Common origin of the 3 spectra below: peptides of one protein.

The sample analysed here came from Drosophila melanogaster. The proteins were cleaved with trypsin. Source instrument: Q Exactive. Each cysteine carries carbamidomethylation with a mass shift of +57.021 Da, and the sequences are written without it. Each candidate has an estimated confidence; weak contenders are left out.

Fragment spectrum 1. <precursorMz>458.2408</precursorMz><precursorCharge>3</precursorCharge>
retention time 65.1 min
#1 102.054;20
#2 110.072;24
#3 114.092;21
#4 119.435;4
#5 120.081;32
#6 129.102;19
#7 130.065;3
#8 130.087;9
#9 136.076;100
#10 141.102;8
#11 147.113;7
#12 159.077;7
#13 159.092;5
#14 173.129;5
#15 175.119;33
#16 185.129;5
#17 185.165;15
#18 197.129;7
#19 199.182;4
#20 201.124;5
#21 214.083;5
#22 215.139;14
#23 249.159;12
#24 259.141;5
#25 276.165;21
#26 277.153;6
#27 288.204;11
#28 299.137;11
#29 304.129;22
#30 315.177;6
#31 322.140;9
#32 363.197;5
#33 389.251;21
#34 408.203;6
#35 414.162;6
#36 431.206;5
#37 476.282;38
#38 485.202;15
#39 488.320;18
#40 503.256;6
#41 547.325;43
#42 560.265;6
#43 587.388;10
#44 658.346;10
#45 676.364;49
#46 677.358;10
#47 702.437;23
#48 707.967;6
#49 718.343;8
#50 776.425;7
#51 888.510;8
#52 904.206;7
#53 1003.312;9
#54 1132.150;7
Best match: ASYYIVEASLTR (prob. 99%)
Peak labels: 102.054 immonium E; 136.076 immonium Y; 159.077 b2+; 173.129 SL-CO internal; 175.119 y1+; 197.129 LT-H2O internal; 201.124 SL internal; 215.139 LT internal; 249.159 YI-CO internal; 259.141 y2-NH3+; 276.165 y2+; 277.153 YI internal; 304.129 b3-H2O+; 322.140 b3+; 389.251 y3+; 476.282 y4+; 485.202 b4+; 547.325 y5+; 658.346 y6-H2O+; 676.364 y6+; 888.510 y8+

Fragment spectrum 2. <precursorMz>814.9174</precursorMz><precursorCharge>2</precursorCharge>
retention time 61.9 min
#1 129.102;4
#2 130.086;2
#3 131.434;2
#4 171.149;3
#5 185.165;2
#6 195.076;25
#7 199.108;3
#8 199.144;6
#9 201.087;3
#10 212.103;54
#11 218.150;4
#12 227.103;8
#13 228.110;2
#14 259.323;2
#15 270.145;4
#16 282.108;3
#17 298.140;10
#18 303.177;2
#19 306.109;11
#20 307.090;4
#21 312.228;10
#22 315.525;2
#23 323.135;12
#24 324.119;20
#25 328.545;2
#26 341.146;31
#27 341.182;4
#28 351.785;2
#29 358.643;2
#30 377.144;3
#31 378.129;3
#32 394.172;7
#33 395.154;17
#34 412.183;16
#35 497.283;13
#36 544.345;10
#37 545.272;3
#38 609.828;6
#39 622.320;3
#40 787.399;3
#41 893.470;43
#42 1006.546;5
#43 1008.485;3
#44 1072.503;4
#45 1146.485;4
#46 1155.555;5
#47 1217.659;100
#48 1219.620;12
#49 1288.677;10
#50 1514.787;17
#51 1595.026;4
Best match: NPEAPNIGYELNVAK (prob. 99%)
Peak labels: 129.102 y1-H2O+; 130.086 y1-NH3+; 195.076 b2-NH3+; 199.108 PE-CO internal; 201.087 EA internal; 212.103 b2+; 218.150 y2+; 227.103 PE internal; 298.140 PEA internal; 323.135 b3-H2O+; 324.119 b3-NH3+; 341.146 b3+; 394.172 b4-H2O+; 395.154 b4-NH3+; 412.183 b4+; 544.345 y5+; 545.272 PNIGY internal; 622.320 PEAPNI internal; 893.470 y8+; 1006.546 y9+; 1217.659 y11+; 1288.677 y12+; 1514.787 y14+

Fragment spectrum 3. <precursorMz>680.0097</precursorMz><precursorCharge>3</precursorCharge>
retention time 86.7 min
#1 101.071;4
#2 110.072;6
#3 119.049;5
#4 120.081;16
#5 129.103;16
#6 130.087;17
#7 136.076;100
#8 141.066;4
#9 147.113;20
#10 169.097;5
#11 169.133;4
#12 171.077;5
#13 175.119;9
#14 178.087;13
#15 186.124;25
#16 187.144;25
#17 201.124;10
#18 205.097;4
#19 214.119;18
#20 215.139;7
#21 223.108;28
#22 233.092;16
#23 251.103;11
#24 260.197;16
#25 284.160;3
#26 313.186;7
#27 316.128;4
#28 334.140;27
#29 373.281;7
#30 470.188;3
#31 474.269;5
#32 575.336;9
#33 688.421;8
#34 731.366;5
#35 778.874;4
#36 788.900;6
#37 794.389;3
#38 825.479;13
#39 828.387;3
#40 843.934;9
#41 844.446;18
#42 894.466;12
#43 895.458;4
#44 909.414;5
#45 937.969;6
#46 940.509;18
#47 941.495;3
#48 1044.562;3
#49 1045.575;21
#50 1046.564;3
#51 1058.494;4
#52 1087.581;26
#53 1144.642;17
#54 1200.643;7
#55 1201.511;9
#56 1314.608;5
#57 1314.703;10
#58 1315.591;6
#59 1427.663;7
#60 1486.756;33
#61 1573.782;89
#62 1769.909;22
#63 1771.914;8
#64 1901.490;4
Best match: YSTLSGDNLFDHLSDIIK (prob. 99%)
Peak labels: 110.072 immonium H; 120.081 immonium F; 129.103 y1-H2O+; 130.087 y1-NH3+; 136.076 immonium Y; 147.113 y1+; 187.144 y3++; 201.124 LS internal; 215.139 TL internal; 223.108 a2+; 233.092 b2-H2O+; 251.103 b2+; 260.197 y2+; 334.140 b3-H2O+; 373.281 y3+; 575.336 y5+; 688.421 y6+; 778.874 y14-NH3++; 825.479 y7+; 843.934 y15++; 894.466 y16++; 937.969 y17++; 940.509 y8+; 1087.581 y9+; 1200.643 y10+; 1314.703 y11+; 1486.756 y13+; 1573.782 y14+; 1769.909 y16-H2O+

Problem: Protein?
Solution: GH13165p (Rsph4a, Q9W1D3).

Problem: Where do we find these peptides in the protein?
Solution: NPEAPNIGYELNVAK (74-88), YSTLSGDNLFDHLSDIIK (94-111), ASYYIVEASLTR (259-270).

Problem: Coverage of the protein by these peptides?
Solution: The sequence coverage is 45 of 708 residues, equal to 6%.